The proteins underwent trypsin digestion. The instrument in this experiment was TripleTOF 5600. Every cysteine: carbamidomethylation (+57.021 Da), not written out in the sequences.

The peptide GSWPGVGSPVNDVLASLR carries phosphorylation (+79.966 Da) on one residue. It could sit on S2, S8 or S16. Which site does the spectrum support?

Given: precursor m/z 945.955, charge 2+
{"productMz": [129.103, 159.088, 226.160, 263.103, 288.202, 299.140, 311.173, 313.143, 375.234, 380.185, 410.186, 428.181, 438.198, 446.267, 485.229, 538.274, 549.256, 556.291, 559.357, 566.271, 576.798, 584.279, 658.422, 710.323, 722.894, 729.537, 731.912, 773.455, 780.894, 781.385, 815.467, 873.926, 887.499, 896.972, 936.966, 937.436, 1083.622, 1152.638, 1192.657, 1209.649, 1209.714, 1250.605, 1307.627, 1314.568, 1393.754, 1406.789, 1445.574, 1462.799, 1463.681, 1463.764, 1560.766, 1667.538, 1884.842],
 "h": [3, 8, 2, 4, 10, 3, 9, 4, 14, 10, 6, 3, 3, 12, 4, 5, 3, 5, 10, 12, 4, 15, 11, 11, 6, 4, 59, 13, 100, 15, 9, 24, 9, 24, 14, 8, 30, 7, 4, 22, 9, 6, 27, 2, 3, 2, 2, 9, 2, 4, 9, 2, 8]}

What is seen for y15++ at 780.894, y16++ at 873.926 and y12+ at 1307.627 fits S8 and does not fit S2. ion(s): y3+ at 375.234, y7+ at 773.455 and y10+ at 1083.622 | fits: S8 | does not fit: S16. The modified residue is S8: GSWPGVGS(ph)PVNDVLASLR.

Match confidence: 99%
Peak identities: 288.202 (y2+), 375.234 (y3+), 410.186 (b4-H2O+), 446.267 (y4+), 559.357 (y5+), 566.271 (b6-H2O+), 584.279 (b6+), 658.422 (y6+), 710.323 (b8-H3PO4+), 731.912 (y15-H3PO4++), 773.455 (y7+), 780.894 (y15++), 873.926 (y16++), 887.499 (y8+), 896.972 (precursor-H3PO4++), 936.966 (precursor-H2O++), 937.436 (precursor-NH3++), 1083.622 (y10+), 1152.638 (y11-H3PO4+), 1209.649 (y12-H3PO4+), 1250.605 (y11+), 1307.627 (y12+), 1314.568 (b13-H2O+), 1462.799 (y15-H3PO4+), 1560.766 (y15+)